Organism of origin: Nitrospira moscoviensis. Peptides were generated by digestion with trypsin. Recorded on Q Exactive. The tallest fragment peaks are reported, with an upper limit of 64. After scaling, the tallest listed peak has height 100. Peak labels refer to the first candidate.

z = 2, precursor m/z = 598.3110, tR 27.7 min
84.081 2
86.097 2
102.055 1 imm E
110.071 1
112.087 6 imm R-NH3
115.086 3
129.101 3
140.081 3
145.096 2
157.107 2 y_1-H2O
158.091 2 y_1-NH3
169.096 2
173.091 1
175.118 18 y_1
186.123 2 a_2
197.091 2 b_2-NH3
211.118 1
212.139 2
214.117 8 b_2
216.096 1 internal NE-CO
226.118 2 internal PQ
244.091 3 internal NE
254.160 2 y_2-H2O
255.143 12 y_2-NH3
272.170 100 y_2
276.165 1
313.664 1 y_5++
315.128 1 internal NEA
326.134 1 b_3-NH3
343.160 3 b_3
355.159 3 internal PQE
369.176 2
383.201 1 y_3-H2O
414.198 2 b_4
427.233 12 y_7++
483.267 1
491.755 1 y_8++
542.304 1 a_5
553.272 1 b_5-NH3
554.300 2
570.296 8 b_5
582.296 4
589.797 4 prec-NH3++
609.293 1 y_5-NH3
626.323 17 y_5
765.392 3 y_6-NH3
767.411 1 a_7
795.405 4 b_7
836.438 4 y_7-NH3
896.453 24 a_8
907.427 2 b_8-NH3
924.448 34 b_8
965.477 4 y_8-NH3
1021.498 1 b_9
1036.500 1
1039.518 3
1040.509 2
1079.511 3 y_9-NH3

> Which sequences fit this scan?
{"VNEARPQEPR": "very strong"}

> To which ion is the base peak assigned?
Assignment for m/z 272.170: y_2, i.e. the last 2 residues (PR), charge 1+.

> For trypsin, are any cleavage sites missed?
Zero.